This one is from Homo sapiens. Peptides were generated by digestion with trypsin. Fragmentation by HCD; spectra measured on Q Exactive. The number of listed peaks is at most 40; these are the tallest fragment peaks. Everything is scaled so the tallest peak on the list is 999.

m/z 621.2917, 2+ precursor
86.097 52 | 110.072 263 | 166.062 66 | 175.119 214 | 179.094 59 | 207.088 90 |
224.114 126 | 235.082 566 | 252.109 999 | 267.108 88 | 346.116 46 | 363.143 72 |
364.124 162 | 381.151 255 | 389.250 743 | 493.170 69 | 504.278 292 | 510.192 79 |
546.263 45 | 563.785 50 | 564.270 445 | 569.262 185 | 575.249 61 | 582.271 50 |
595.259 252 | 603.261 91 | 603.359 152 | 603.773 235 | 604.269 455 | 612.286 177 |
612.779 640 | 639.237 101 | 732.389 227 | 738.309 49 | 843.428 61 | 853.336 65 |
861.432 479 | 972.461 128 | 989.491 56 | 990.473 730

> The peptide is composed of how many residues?
It contains 10 residues.

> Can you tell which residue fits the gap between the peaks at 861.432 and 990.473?
The gap amounts to 129.041; the matching residue is glutamate (E) at residue mass 129.043.

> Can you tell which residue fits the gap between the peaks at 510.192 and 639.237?
The match is glutamate (E): gap 129.045, residue mass 129.043.

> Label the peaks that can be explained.
86.097 (imm L/I), 110.072 (imm H), 175.119 (y1), 224.114 (a2), 235.082 (b2-17), 252.109 (b2), 267.108 (int. HE), 363.143 (b3-18), 364.124 (b3-17), 381.151 (b3), 389.250 (y3), 493.170 (b4-17), 504.278 (y4), 510.192 (b4), 564.270 (y9^2), 612.286 (precursor-18^2), 612.779 (precursor-17^2), 639.237 (b5), 732.389 (y6), 738.309 (b6), 843.428 (y7-18), 853.336 (b7), 861.432 (y7), 972.461 (y8-18), 990.473 (y8)

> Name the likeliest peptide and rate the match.
NHEEEVN(+0.98)TLR, probability 0.99

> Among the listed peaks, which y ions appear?
y1, y3, y4, y6, y7, y8 and y9.